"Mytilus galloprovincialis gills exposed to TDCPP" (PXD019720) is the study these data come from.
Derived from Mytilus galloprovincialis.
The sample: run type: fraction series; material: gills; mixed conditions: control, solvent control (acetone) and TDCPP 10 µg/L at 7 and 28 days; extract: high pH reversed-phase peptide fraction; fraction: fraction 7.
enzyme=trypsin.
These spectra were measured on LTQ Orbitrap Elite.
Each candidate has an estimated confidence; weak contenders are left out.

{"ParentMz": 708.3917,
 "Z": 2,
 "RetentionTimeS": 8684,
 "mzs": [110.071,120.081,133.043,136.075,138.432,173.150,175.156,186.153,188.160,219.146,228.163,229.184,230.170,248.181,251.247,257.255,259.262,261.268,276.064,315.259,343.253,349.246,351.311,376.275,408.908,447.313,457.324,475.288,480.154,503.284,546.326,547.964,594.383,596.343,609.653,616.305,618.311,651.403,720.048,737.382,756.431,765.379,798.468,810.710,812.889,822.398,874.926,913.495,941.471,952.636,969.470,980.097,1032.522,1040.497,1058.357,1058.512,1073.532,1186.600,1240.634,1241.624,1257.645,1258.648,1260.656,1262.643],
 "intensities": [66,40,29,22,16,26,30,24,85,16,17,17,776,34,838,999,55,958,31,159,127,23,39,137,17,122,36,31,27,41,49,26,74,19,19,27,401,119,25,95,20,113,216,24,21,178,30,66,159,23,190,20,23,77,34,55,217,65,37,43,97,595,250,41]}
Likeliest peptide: [TMT6plex]-IC[Carbamidomethyl]DFGFAK[TMT6plex] (very high)
Formula: C60[13C]8H104N12[15N]2O16S | Precursor mass error: +0.3 ppm | Explained intensity: 41% | Bonds covered: 7 of 7 | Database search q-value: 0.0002 | Neutral mass: 1414.769 Da | Order not fixed by the main ion series: none
Assigned peaks: 376.275 (y1), 447.313 (y2), 594.383 (y3), 651.403 (y4), 798.468 (y5), 913.495 (y6), 1073.532 (y7), 343.253 (b1), 503.284 (b2), 618.311 (b3), 765.379 (b4), 822.398 (b5), 969.470 (b6), 1040.497 (b7), 315.259 (a1), 475.288 (a2), 737.382 (a4), 941.471 (a6), 480.154 (internal-C[Carbamidomethyl]DFG), 120.081 (imm(F)), 133.043 (imm(C(cam))), 230.170 (tag ion)